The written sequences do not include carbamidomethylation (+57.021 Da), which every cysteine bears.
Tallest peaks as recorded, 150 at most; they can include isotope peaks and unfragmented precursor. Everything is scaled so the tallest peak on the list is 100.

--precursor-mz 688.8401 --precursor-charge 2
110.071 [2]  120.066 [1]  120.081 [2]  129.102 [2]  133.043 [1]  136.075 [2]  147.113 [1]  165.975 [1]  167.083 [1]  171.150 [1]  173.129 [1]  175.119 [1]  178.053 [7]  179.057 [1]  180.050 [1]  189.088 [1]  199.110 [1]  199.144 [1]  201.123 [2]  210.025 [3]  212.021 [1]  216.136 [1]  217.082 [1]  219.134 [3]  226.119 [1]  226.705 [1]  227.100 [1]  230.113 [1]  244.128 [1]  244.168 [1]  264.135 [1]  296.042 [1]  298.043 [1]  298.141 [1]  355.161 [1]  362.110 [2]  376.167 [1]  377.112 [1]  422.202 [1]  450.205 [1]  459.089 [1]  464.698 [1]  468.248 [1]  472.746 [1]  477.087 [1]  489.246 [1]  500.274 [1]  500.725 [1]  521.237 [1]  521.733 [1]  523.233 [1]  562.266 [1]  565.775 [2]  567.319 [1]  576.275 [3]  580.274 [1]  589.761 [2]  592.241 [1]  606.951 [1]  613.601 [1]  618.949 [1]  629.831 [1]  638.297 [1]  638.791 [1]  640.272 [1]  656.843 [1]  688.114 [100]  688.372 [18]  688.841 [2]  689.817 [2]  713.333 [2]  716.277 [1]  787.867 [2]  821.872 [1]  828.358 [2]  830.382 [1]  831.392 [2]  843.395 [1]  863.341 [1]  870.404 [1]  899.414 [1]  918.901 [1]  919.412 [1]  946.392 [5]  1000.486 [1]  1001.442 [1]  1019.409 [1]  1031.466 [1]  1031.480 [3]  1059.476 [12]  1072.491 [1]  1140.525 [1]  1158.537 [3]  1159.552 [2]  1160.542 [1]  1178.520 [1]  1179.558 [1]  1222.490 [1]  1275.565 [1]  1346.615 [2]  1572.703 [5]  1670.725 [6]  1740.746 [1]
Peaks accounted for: 120.066 -> y1 | 219.134 -> y2 | 217.082 -> b2 | 377.112 -> b3 | 592.241 -> b5 | 946.392 -> b8 | 1059.476 -> b9 | 1158.537 -> b10 | 201.123 -> y2-H2O | 464.698 -> b8-H2O++ | 521.237 -> b9-H2O++ | 1140.525 -> b10-H2O | 189.088 -> a2 | 1031.480 -> a9 | 688.841 -> prec++ | 355.161 -> int. PEQ | 376.167 -> int. CSK | 468.248 -> int. PEQL | 133.043 -> immonium C(cam)
Hits:
#1 SECSKPEQLVVT	99%
Modifications: only the fixed ones
Intensity explained: 16%
Source protein: Solute carrier family 25 member 3 (SLC25A3, Q00325)
Location: 255-266
Species: Homo sapiens
Observed mass: 1375.666 Da
Peptide ends: one end was not made by the enzyme

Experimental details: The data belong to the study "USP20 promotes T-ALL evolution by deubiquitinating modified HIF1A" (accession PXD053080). The sample was sourced from Homo sapiens. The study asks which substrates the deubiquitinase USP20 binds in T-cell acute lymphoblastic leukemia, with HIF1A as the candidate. Conditions of this sample: material: cell lysate immunoprecipitate; genotype: USP20-Flag overexpression; treatment: anti-Flag (USP20-Flag) pull-down. The enzyme used for digestion was trypsin. The mass spectrometer used for acquisition was Orbitrap Exploris 480. Fragment peaks have been charge-reduced to 1+ wherever their charge could be determined.